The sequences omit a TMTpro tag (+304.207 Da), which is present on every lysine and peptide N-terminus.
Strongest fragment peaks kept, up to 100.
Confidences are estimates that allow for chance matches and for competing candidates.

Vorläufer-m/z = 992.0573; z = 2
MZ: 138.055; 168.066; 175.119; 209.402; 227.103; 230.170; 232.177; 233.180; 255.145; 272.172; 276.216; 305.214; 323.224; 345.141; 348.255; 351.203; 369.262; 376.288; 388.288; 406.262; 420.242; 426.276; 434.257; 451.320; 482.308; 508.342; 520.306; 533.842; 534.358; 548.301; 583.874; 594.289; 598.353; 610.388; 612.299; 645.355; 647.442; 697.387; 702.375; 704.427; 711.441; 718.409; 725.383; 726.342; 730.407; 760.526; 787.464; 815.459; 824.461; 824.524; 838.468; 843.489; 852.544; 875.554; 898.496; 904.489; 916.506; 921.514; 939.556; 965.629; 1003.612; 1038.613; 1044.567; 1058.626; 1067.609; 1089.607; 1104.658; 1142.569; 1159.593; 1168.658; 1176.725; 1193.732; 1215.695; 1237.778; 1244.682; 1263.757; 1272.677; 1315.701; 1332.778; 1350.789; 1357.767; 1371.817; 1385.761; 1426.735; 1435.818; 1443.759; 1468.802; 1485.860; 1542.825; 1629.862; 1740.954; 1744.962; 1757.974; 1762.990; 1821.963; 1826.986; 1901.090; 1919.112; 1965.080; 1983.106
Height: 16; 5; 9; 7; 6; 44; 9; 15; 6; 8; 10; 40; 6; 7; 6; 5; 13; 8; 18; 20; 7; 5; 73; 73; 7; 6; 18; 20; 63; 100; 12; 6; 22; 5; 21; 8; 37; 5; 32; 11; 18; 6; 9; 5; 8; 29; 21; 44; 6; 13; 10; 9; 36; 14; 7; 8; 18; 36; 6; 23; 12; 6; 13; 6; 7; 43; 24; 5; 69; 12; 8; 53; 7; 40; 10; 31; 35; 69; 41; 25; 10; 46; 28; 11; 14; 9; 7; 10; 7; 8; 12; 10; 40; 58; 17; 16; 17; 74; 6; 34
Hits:
- ENPGLTQDIIM(ox)K	99%
PTMs: oxidation on M11
Precursor error: -0.2 ppm
Intensity explained: 50%
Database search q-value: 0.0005
Protein: Programmed cell death protein 10 (PDCD10, Q9BUL8)
Residues: 54-65
Ions assigned: b2 = 548.301, y1 = 451.320, b1 = 434.257, b8 = 1159.593, y2-CH4SO = 534.358, y10-CH4SO = 1371.817, b5 = 815.459, cleaved tag = 305.214, y3-CH4SO = 647.442, b9 = 1272.677, parent = 1983.106, b4 = 702.375, y4-CH4SO = 760.526, b10 = 1385.761, y7-CH4SO = 1104.658, y2 = 598.353, int PGLTQD = 612.299, a5 = 787.464, a1 = 406.262, a2 = 520.306, b6 = 916.506, y3 = 711.441, y10 = 1435.818, y5-CH4SO = 875.554, b7 = 1044.567, y4 = 824.524, y6-CH4SO = 1003.612, y7 = 1168.658, a9 = 1244.682, a10 = 1357.767, y11-CH4SO = 1485.860, b3 = 645.355, int TQD = 345.141, b11-CH4SO = 1468.802, b6-H2O = 898.496, y6 = 1067.609, y10^2+ = 718.409, y5 = 939.556, b8-NH3 = 1142.569

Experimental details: Sample source (organism): Homo sapiens. The protease used was trypsin. Acquisition was done on Q Exactive HF-X. Charge deconvolution was applied to those fragments whose charge was readable.